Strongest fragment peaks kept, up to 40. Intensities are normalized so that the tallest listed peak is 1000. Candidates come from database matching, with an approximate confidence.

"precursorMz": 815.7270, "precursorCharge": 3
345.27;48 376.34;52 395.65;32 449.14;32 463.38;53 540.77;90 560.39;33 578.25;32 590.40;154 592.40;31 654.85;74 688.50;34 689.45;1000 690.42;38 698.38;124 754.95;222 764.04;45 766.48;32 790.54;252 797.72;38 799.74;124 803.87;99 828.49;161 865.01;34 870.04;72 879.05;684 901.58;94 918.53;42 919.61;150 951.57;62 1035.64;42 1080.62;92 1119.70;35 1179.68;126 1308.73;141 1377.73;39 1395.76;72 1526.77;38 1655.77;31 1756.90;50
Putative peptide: (+229.16)-VNC(+57.02)YGQEVESMETPESK(+229.16)
Posterior probability: 99%
Mods: a TMT 6/10/11-plex tag on the N-terminus, carbamidomethylation on C3 and a TMT 6/10/11-plex tag on K17
Bonds covered: 12 of 16
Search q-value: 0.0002
Taxon: Homo sapiens
Order not shown by the fragments: V1-Y4, G5-Q6
Ions assigned:
  376.34 y1
  463.38 y2
  592.40 y3
  689.45 y4
  345.27 y4²⁺
  790.54 y5
  919.61 y6
  766.48 b4
  951.57 b6
  1080.62 b7
  540.77 b7²⁺
  1179.68 b8
  590.40 b8²⁺
  1308.73 b9
  654.85 b9²⁺
  1395.76 b10
  698.38 b10²⁺
  1526.77 b11
  764.04 b11²⁺
  1655.77 b12
  828.49 b12²⁺
  1756.90 b13
  879.05 b13²⁺
  1035.64 b16²⁺
  901.58 y6-H2O
  1119.70 y8-H2O
  560.39 y8-H2O²⁺
  1377.73 b10-H2O
  754.95 b11-H2O²⁺
  870.04 b13-H2O²⁺
  918.53 b14-H2O²⁺
  690.42 y4 iso1

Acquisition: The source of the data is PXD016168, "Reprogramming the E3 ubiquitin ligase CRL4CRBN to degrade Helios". The specimen is from Homo sapiens. Sample details: run type: fraction series; strain: Jurkat; material: cells; health: T-cell acute lymphoblastic leukemia cell line; time: 4 hours; tmt channels: vehicle (DMSO) x3, ALV1 1 µM, ALV2 1 µM; fraction: 18. Cleavage enzyme: trypsin. Instrument: Orbitrap Fusion Lumos, CID. Fragment tolerance: 0.5 m/z.